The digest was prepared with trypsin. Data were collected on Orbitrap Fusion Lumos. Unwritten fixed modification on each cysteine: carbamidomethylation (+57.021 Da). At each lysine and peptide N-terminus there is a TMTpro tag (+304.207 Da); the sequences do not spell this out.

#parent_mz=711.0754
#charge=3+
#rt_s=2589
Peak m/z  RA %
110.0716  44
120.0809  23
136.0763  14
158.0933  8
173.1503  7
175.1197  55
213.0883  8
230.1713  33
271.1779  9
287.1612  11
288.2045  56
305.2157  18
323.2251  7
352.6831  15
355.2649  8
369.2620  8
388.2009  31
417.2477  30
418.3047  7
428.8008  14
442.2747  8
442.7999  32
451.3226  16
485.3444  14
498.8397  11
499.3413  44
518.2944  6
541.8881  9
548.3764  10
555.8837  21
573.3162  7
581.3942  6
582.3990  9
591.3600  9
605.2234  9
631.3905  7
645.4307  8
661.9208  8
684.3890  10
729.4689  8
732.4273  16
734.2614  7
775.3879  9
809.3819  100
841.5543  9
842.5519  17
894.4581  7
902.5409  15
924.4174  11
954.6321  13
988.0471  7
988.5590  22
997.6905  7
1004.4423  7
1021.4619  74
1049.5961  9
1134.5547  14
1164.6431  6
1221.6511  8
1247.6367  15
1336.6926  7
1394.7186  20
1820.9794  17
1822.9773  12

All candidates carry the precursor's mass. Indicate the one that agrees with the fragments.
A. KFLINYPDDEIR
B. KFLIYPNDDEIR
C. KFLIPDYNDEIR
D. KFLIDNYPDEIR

C fits best.

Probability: 99%
Peaks accounted for: 175.12 y(1), 288.20 y(2), 417.25 y(3), 809.38 y(6), 924.42 y(7), 1021.46 y(8), 1134.55 y(9), 1247.64 y(10), 1394.72 y(11), 369.26 b(1) 2+, 442.80 b(2) 2+, 499.34 b(3) 2+, 555.88 b(4) 2+, 661.92 b(6) 2+, 158.09 y(1)-NH3, 271.18 y(2)-NH3, 1004.44 y(8)-NH3, 213.09 int. PD, 605.22 int. PDYND, 120.08 imm(F), 136.08 imm(Y), 305.22 cleaved tag